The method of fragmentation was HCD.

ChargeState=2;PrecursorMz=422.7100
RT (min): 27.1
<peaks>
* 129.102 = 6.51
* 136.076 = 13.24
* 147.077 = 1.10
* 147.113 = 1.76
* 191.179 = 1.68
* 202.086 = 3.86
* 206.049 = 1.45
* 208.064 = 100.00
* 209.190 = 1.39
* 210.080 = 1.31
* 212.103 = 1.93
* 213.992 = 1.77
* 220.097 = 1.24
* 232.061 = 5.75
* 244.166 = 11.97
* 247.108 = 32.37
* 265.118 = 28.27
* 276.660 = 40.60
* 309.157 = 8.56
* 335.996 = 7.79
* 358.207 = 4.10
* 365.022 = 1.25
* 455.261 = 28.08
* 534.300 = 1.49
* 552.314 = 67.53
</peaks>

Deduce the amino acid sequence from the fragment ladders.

The precursor ion (m/z 422.7100, charge 2+) has a neutral mass of 843.405 Da.

Take water plus a proton (19.018) as the start and read the y series from the C-terminus:
y1 147.113: +128.095 = K
y2 244.166: +97.053 = P
y3 358.207: +114.041 = N
y4 455.261: +97.054 = P
y5 552.314: +97.053 = P
Delta (MH+ - last y): 292.10 = a gap consistent with E + Y

So far the sequence reads <gap 292.10>PPNPK, with masses in place of the unread parts.

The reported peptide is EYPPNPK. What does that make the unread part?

292.10 Da is EY, whose residues add up to 292.106.
Peptide mass: 843.413 Da (calculated).

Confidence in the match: 0.90
Explained peaks:
ion	m/z
y1 +K	147.113
y2 +P	244.166
y3 +N	358.207
y4 +P	455.261
y5 +P	552.314
y5 2+	276.660
y1-H2O	129.102
a2	265.118
internal PN	212.103
internal PPN	309.157
immonium Y	136.076